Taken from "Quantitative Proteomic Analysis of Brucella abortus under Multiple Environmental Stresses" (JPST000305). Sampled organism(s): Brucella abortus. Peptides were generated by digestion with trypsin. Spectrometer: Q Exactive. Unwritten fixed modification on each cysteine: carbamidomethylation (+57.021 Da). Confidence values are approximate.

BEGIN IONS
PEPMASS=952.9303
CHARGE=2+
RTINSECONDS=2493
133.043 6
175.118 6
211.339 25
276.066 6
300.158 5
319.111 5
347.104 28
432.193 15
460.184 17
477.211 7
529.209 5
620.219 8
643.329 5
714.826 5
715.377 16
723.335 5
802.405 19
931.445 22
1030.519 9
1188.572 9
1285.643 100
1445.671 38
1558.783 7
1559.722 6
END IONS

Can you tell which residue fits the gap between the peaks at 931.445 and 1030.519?
Spacing 99.074 -> valine (V), residue mass 99.068.

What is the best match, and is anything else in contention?
CN[Deamidated]AICPGTVESPSLQDR
Confidence: very high, 99%

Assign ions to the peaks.
175.118 y_1; 715.377 y_6; 802.405 y_7; 931.445 y_8; 1030.519 y_9; 1188.572 y_11; 1285.643 y_12; 643.329 y_12^2+; 1445.671 y_13; 723.335 y_13^2+; 1558.783 y_14; 276.066 b_2; 347.104 b_3; 460.184 b_4; 620.219 b_5; 714.826 y_13-NH3^2+; 133.043 a_1; 319.111 a_3; 432.193 a_4; 300.158 internal N[Deamidated]AI